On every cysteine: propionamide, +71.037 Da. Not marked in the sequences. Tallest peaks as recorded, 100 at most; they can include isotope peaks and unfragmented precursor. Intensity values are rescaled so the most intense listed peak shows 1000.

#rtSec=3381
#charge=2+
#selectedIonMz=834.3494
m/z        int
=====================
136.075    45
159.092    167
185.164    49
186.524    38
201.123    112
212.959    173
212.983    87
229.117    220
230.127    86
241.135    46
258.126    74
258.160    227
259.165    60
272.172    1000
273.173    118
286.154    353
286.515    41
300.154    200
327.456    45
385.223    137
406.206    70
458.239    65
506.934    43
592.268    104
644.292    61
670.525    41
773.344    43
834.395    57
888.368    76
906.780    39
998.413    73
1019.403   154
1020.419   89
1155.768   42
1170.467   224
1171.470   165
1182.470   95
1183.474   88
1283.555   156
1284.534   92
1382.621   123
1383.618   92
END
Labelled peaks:
| m/z | ion |
|---|---|
| 272.172 | y2 |
| 644.292 | y6 |
| 773.344 | y7 |
| 888.368 | y8 |
| 1019.403 | y9 |
| 1182.470 | y10 |
| 229.117 | b2 |
| 300.154 | b3 |
| 201.123 | a2 |
| 136.075 | immonium Y |
| 159.092 | immonium W |
| 273.173 | y2 isotope |
| 1183.474 | y10 isotope |
What it could be:
1. VEAWYMDEAADDPR | probable, 90%
Monoisotopic mass: 1666.6933 Da
Precursor error: -5.4 ppm
Cleavages seen: 8 of 13
Taxon: Bos taurus
Stretches of unproven order: V1-E2, A9-D12, P13-R14
Probable co-eluting peptide: WVVIGDENYGEGSSR (2+), giving b2 286.154, b3 385.223, y4 406.206, y6 592.268, y9 998.413, y11 1170.467, y13 1382.621

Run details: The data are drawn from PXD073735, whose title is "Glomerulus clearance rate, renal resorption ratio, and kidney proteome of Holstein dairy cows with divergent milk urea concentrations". Organism(s): Bos taurus. The sample: strain: German Holstein; material: kidney cortex and medulla; medium: total mixed ration, 15% crude protein. The protease here was trypsin. Instrument used: Q Exactive HF.